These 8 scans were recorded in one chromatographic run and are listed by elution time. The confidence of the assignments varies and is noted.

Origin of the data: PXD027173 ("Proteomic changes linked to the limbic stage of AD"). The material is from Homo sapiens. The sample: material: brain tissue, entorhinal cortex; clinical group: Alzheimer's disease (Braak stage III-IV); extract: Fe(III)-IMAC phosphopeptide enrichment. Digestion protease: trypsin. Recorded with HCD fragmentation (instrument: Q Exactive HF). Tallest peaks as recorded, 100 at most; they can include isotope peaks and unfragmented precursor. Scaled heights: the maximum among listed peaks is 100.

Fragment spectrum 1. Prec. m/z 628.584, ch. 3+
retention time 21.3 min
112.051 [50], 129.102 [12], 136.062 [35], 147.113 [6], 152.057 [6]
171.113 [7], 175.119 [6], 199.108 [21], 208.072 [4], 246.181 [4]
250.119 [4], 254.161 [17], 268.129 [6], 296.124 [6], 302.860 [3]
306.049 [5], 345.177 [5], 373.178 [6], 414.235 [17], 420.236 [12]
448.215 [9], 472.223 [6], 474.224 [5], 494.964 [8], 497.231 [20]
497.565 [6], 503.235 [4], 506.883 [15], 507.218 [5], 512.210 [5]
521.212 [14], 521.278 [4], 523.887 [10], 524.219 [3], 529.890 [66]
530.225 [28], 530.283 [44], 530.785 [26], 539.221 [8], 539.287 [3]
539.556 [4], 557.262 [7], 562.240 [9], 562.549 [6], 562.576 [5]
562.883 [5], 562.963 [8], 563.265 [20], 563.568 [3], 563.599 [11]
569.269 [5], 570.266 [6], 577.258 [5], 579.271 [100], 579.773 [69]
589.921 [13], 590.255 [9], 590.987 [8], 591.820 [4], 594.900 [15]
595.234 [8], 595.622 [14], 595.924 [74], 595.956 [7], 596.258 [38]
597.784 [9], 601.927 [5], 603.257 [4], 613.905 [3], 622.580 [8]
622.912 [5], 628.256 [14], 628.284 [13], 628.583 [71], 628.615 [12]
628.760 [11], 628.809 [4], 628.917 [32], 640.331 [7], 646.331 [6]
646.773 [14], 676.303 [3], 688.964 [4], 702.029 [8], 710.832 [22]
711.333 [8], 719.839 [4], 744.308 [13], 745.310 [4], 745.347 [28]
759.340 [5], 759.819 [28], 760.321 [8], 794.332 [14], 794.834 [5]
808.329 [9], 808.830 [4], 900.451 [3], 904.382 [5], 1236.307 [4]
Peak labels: 171.113 a2, 175.119 y1, 199.108 b2, 268.129 b3-H3PO4, 373.178 y7 2+, 448.215 y4, 506.883 y13 3+, 507.218 y13 3+ M+1, 521.212 b9-H3PO4 2+, 562.549 y14 3+, 562.883 y14 3+ M+1, 577.258 y5, 594.900 y15 3+, 595.234 y15 3+ M+1, 595.924 precursor-H3PO4 3+, 596.258 precursor-H3PO4 3+ M+1, 597.784 y11-H3PO4 2+, 603.257 y10 2+, 622.580 precursor-H2O 3+, 622.912 precursor-H2O 3+ M+1, 628.583 precursor 3+, 646.773 y11 2+, 710.832 y13-H3PO4 2+, 711.333 y13-H3PO4 2+ M+1, 745.347 y7, 759.819 y13 2+, 760.321 y13 2+ M+1, 794.332 y14-H3PO4 2+, 794.834 y14-H3PO4 2+ M+1
Ranking:
1. TPS[Phospho]PESHRS[Phospho]PAEGSER 98%

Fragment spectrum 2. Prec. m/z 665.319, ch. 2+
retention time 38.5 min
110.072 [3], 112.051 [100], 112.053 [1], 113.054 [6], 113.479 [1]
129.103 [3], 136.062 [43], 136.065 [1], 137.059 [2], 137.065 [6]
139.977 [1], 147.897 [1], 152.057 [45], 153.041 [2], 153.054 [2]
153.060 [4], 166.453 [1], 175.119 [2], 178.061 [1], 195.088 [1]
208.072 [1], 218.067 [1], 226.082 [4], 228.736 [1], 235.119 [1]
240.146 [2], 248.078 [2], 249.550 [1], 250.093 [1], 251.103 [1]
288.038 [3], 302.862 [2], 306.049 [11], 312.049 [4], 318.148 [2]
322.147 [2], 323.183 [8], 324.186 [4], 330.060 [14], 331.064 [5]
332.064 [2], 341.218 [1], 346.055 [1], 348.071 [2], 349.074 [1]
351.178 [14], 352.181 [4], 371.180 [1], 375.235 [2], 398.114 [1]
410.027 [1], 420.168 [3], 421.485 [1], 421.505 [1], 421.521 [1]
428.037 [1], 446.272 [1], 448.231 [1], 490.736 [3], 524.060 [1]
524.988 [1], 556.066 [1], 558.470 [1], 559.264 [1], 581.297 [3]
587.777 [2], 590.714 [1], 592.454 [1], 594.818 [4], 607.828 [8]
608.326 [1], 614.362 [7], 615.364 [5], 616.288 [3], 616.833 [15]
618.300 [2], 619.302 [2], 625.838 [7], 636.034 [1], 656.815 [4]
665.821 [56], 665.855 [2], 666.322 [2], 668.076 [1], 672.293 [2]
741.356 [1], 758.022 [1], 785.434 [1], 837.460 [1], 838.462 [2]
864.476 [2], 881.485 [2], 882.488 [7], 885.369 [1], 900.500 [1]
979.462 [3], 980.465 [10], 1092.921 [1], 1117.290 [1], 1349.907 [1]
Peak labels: 110.072 imm. H, 129.103 a2, 175.119 y1, 323.183 a4, 324.186 a4 M+1, 351.178 b4, 352.181 b4 M+1, 375.235 y3, 446.272 y4, 448.231 b5, 614.362 y6, 615.364 y6 M+1, 618.300 b7-H3PO4, 881.485 y9-H3PO4, 979.462 y9
Ranking:
1. VGGHPTS[Phospho]PAALSR 70%
2. VGGHPT[Phospho]SPAALSR 20%
The fragments leave the site open.

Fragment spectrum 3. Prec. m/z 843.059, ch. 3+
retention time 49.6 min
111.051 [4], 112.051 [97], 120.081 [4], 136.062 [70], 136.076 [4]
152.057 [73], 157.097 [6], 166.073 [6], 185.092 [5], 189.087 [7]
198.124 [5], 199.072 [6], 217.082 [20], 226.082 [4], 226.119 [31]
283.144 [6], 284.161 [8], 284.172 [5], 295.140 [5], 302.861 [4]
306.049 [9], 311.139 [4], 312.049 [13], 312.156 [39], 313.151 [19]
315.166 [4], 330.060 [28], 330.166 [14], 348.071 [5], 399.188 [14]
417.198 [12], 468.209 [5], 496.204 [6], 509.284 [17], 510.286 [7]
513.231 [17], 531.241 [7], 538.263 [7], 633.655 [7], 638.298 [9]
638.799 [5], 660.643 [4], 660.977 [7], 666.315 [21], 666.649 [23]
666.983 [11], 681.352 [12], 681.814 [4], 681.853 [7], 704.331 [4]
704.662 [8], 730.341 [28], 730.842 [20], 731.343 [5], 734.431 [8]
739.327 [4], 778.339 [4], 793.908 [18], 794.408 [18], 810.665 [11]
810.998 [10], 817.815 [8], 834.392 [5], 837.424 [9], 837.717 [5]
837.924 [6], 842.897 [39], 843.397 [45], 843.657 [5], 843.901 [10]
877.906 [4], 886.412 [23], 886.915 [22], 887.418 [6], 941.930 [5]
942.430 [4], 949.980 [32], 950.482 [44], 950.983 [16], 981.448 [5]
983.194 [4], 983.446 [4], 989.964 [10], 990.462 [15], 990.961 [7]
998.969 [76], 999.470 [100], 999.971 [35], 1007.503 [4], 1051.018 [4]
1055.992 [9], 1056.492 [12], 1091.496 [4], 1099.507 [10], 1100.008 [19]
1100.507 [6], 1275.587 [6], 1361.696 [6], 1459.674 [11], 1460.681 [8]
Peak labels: 136.076 imm. Y, 157.097 int SP-CO, 185.092 int SP, 189.087 a2, 198.124 int PQ-CO, 199.072 b2-H2O, 217.082 b2, 226.119 int PQ, 284.172 y2, 295.140 int PQS-H2O, 312.156 b3-H2O, 313.151 int PQS, 315.166 int LSN, 330.166 b3, 399.188 b4-H2O, 417.198 b4, 509.284 y4, 510.286 y4 M+1, 513.231 b5-H2O, 531.241 b5, 538.263 int PQSPQ, 638.298 y10 2+, 638.799 y10 2+ M+1, 681.352 y12-H3PO4 2+, 681.814 y11 2+, 681.853 y12-H3PO4 2+ M+1, 730.341 y12 2+, 730.842 y12 2+ M+1, 731.343 y12 2+ M+2, 734.431 y6, 739.327 b7-NH3, 793.908 y14-H3PO4 2+, 794.408 y14-H3PO4 2+ M+1, 837.424 y15-H3PO4 2+, 837.924 y15-H3PO4 2+ M+1, 877.906 y15-NH3 2+, 886.412 y15 2+, 886.915 y15 2+ M+1, 887.418 y15 2+ M+2, 941.930 y16-NH3 2+, 942.430 y16-NH3 2+ M+1, 949.980 y17-H3PO4 2+, 950.482 y17-H3PO4 2+ M+1, 950.983 y17-H3PO4 2+ M+2, 989.964 y17-H2O 2+, 990.462 y17-NH3 2+, 990.961 y17-NH3 2+ M+1, 998.969 y17 2+, 999.470 y17 2+ M+1, 999.971 y17 2+ M+2, 1055.992 y18 2+, 1056.492 y18 2+ M+1, 1099.507 y19 2+, 1100.008 y19 2+ M+1, 1100.507 y19 2+ M+2, 1275.587 y10, 1361.696 y12-H3PO4, 1459.674 y12, 1460.681 y12 M+1
Ranking:
1. DTLSNPQSPQPSPYNS[Phospho]PKPQHK 99%

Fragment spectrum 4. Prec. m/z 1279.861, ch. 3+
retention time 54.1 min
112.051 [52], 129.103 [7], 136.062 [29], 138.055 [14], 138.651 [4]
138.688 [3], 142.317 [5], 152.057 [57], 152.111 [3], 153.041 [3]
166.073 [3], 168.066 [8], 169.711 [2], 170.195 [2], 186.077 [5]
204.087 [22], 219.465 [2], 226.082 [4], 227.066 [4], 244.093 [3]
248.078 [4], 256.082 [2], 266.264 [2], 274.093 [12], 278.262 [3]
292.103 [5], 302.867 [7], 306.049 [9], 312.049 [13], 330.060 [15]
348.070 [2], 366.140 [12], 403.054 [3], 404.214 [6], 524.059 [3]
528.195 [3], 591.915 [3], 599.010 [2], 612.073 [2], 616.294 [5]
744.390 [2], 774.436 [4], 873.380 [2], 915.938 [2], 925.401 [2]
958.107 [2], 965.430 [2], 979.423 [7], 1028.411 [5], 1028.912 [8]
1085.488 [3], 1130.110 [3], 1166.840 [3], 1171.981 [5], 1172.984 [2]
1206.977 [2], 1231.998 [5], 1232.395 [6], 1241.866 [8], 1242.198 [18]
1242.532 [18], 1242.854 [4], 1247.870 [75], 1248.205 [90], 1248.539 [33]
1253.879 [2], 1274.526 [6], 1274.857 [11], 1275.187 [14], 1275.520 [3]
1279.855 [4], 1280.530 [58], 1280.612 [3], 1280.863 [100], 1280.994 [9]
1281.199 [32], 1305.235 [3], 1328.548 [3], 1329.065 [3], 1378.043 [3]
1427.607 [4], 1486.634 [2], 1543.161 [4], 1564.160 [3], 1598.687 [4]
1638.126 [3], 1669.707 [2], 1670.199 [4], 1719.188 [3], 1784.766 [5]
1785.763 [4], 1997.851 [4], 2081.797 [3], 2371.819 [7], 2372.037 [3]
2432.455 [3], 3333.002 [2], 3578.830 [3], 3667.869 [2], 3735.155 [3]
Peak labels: 129.103 y1-H2O, 226.082 b2-H2O, 227.066 b2-NH3, 244.093 b2, 404.214 y4, 616.294 y6, 744.390 y7, 1085.488 b10, 1279.855 precursor 3+
Ranking:
1. NEGNLENEGKPEDEVEPDDEGKS[Phospho]DEEEKPDAEGK 60%

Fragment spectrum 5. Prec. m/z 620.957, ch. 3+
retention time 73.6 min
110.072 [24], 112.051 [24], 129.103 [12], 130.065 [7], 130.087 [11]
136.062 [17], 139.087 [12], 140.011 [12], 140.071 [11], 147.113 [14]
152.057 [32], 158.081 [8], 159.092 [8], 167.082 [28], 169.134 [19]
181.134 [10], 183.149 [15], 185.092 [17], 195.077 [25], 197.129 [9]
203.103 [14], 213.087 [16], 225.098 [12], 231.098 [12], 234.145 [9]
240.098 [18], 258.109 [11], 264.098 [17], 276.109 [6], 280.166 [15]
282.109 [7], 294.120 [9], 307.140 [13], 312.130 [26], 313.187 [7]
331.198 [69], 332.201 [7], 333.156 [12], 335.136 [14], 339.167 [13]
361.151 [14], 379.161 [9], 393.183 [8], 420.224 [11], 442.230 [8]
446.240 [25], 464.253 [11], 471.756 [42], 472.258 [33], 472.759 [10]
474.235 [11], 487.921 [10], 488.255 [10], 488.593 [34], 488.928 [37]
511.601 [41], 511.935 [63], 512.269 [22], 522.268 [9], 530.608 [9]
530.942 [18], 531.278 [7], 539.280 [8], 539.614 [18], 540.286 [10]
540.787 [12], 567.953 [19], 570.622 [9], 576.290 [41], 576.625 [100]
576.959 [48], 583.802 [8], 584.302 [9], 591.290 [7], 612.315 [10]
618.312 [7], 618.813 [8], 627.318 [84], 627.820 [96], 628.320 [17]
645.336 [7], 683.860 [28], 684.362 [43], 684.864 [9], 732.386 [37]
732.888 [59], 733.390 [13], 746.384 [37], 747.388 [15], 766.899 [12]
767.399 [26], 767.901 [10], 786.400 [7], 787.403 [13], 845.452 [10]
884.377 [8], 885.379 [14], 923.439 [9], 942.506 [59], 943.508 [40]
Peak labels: 110.072 imm. H, 129.103 y1-H2O, 130.087 y1-NH3, 147.113 y1, 159.092 imm. W, 203.103 a2, 213.087 b2-H2O, 231.098 b2, 234.145 y2, 294.120 int SSH-H2O, 312.130 int SSH, 313.187 y3-H2O, 331.198 y3, 332.201 y3 M+1, 442.230 y4-NH3, 471.756 y8 2+, 472.258 y8 2+ M+1, 472.759 y8 2+ M+2, 488.593 y13 3+, 488.928 y13 3+ M+1, 522.268 int PISSH, 540.286 y9 2+, 540.787 y9 2+ M+1, 583.802 y10 2+, 584.302 y10 2+ M+1, 612.315 int PVTWQ, 618.312 y11-H2O 2+, 618.813 y11-H2O 2+ M+1, 627.318 y11 2+, 627.820 y11 2+ M+1, 628.320 y11 2+ M+2, 645.336 y5, 683.860 y12 2+, 684.362 y12 2+ M+1, 684.864 y12 2+ M+2, 732.386 y13 2+, 732.888 y13 2+ M+1, 733.390 y13 2+ M+2, 746.384 y6, 747.388 y6 M+1, 766.899 y14-H3PO4 2+, 845.452 y7, 942.506 y8, 943.508 y8 M+1
Ranking:
1. ETS[Phospho]PISSHPVTWQPSK 99%

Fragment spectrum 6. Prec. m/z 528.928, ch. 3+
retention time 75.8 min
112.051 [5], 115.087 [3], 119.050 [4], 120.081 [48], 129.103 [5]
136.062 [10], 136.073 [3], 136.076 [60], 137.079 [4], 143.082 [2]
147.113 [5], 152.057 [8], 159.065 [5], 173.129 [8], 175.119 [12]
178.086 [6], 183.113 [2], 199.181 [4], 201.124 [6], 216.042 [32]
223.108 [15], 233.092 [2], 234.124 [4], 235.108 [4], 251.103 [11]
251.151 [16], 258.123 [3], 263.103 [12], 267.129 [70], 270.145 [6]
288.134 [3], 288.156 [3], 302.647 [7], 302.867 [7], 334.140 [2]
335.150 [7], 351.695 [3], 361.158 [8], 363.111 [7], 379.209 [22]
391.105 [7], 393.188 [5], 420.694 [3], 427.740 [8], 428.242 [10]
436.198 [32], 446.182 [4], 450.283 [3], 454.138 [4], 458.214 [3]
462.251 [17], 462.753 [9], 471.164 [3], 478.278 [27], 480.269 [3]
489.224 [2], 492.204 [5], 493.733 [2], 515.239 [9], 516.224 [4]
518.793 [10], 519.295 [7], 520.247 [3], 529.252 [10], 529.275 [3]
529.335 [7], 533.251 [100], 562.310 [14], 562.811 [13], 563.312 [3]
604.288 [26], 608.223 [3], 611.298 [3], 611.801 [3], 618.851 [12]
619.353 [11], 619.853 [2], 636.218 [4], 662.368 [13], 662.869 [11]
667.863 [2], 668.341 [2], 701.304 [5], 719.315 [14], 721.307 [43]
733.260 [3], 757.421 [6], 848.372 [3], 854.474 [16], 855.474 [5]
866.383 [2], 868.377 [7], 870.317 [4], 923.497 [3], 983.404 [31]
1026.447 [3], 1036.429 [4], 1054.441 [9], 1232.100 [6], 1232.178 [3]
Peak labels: 129.103 y1-H2O, 136.076 imm. Y, 137.079 imm. Y M+1, 147.113 y1, 223.108 a2, 233.092 b2-H2O, 251.103 b2, 270.145 int SIS-H2O, 288.156 int SIS, 427.740 y7 2+, 462.251 y8-H3PO4 2+, 462.753 y8-H3PO4 2+ M+1, 518.793 y9-H3PO4 2+, 519.295 y9-H3PO4 2+ M+1, 562.310 y10-H3PO4 2+, 562.811 y10-H3PO4 2+ M+1, 563.312 y10-H3PO4 2+ M+2, 611.298 y10 2+, 611.801 y10 2+ M+1, 618.851 y11-H3PO4 2+, 619.353 y11-H3PO4 2+ M+1, 619.853 y11-H3PO4 2+ M+2, 662.368 y12-H3PO4 2+, 662.869 y12-H3PO4 2+ M+1, 757.421 y6, 854.474 y7, 855.474 y7 M+1, 923.497 y8-H3PO4, 1054.441 b9
Ranking:
1. YSISLS[Phospho]PPEQQKK 99%

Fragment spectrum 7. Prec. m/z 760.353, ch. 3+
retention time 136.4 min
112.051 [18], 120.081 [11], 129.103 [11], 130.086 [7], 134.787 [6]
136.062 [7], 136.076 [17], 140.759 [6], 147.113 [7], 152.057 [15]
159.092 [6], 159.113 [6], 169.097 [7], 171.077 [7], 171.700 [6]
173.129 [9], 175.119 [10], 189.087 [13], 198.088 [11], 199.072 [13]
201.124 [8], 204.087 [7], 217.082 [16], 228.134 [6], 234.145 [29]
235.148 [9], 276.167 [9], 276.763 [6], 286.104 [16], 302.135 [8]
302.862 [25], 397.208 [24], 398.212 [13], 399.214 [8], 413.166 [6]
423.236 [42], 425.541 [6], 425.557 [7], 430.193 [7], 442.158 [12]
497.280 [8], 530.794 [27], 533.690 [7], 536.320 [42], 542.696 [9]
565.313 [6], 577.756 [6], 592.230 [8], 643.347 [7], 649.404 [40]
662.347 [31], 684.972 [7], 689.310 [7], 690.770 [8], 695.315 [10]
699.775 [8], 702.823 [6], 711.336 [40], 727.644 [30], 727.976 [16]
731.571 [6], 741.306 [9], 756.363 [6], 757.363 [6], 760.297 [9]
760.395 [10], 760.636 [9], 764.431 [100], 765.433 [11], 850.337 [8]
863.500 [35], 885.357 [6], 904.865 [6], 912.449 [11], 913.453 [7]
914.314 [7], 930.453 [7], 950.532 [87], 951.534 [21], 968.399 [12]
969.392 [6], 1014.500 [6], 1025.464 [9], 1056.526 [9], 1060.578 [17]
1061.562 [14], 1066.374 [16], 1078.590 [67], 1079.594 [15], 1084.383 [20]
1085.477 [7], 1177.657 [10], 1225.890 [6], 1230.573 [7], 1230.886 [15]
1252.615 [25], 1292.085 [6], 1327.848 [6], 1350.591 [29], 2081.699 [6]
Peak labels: 120.081 imm. F, 173.129 int TV-CO, 175.119 y1, 189.087 a2, 199.072 b2-H2O, 201.124 int TV, 217.082 b2, 228.134 int VQ, 276.167 y2, 286.104 b3-H2O, 302.135 int SVD, 423.236 y3, 430.193 int QSVD, 530.794 y9-H2O 2+, 536.320 y4, 649.404 y5, 764.431 y6, 765.433 y6 M+1, 863.500 y7, 914.314 b9, 950.532 y8, 951.534 y8 M+1, 1060.578 y9-H2O, 1061.562 y9-NH3, 1078.590 y9, 1079.594 y9 M+1, 1084.383 b11-H2O, 1177.657 y10
Ranking:
1. DTSSS[Phospho]PTTGSTVQSVDLIFTR 60%
2. DTS[Phospho]SSPTTGSTVQSVDLIFTR 10%
3. DTSS[Phospho]SPTTGSTVQSVDLIFTR 10%
4. DTSSSPT[Phospho]TGSTVQSVDLIFTR 10%
The fragments leave the site open.

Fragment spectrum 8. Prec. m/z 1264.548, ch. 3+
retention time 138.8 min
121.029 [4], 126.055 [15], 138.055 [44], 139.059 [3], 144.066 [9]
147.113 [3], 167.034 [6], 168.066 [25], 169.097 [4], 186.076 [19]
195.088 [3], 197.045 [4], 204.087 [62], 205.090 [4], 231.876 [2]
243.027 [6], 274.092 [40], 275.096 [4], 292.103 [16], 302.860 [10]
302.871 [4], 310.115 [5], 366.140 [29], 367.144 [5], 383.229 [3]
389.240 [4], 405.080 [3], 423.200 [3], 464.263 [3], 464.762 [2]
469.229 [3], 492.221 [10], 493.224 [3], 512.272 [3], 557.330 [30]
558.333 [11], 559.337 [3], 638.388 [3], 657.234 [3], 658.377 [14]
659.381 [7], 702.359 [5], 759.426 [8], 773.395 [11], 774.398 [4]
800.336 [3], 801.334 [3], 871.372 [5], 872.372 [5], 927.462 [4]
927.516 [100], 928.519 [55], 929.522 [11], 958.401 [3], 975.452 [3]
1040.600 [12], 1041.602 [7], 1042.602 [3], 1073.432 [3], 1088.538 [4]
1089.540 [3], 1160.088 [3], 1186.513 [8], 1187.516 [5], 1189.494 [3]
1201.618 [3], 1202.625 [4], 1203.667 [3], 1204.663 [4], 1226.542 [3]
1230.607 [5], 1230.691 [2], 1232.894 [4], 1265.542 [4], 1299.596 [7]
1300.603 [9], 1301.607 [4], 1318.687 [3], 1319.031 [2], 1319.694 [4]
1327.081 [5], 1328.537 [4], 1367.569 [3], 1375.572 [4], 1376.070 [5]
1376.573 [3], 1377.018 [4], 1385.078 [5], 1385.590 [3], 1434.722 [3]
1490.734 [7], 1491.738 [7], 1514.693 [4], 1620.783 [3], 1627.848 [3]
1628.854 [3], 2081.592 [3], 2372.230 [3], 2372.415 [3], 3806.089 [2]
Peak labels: 147.113 y1, 195.088 b2, 292.103 b3-H2O, 310.115 b3, 383.229 int LPAT, 389.240 y3, 423.200 b4, 464.263 y9 2+, 464.762 y9 2+ M+1, 492.221 b5-H3PO4, 493.224 b5-H3PO4 M+1, 557.330 y5, 558.333 y5 M+1, 559.337 y5 M+2, 658.377 y6, 659.381 y6 M+1, 702.359 b7-H3PO4, 759.426 y7, 773.395 b8-H3PO4, 774.398 b8-H3PO4 M+1, 800.336 b7, 871.372 b8, 872.372 b8 M+1, 927.516 y9, 928.519 y9 M+1, 929.522 y9 M+2, 958.401 b9, 975.452 b10-H3PO4, 1040.600 y10, 1041.602 y10 M+1, 1042.602 y10 M+2, 1073.432 b10, 1088.538 b11-H3PO4, 1089.540 b11-H3PO4 M+1, 1186.513 b11, 1187.516 b11 M+1, 1201.618 b12-H3PO4, 1202.625 b12-H3PO4 M+1, 1203.667 y11, 1204.663 y11 M+1, 1299.596 b12, 1300.603 b12 M+1, 1301.607 b12 M+2, 1318.687 y12, 1319.694 y12 M+1, 1490.734 y14, 1491.738 y14 M+1, 1514.693 b14
Ranking:
1. GHDLS[Phospho]PLASDILTNTS[Phospho]GSMDEGDDYLPATTPALEK 40%
2. GHDLS[Phospho]PLASDILTNTSGS[Phospho]MDEGDDYLPATTPALEK 40%
3. GHDLS[Phospho]PLASDILTNT[Phospho]SGSMDEGDDYLPATTPALEK 20%
The fragments leave the site open.